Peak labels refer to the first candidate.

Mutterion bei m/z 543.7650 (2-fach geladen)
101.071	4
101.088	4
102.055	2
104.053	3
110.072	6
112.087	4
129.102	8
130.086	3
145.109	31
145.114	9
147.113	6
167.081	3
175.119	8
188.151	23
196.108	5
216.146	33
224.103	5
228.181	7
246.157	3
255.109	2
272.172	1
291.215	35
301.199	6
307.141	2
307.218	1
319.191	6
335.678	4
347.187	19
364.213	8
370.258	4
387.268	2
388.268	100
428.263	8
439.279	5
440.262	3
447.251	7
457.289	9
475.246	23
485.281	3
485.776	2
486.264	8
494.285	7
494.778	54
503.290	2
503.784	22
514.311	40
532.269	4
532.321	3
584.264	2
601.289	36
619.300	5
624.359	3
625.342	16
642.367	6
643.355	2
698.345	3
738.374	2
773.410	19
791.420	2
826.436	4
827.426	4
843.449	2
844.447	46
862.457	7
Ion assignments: Imm-Q 101.07; Imm-M 104.05; whole tag 145.11; a1 188.15; b1 216.15; y1 291.22; a2 319.19; b2 347.19; y2-H2O 370.26; y2 388.27; a3 447.25; y3-H3PO4 457.29; b3 475.25; parent-H3PO4^2 494.78; y4-H3PO4 514.31; b4 532.27; b5-H3PO4 601.29; y5-H3PO4 642.37; b6-H3PO4 698.35; y6-H3PO4 773.41
Top hit: [iTRAQ4plex]-AMQGS[Phospho]PK[iTRAQ4plex] (very high, 99%)
Modified residues: an iTRAQ 4-plex tag on the N-terminus, phosphorylation on S5 and an iTRAQ 4-plex tag on K7 | Molecular formula: C37[13C]6H76N11[15N]2O15PS | Calculated mass: 1085.5184 Da | Error: -2.7 ppm | Intensity explained: 65% | Protein match: Homeobox protein ARX (Arx, O35085) | Location: 63-69 | Taxon: Mus musculus | Measured neutral mass: 1085.515 Da | Stretches of unproven order: none

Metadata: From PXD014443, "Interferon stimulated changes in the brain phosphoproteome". This sample is of Mus musculus origin. The sample: material: primary astrocytes; extract: singly phosphorylated peptides; fraction: 2. Protein cleavage by trypsin. Instrument = Q Exactive.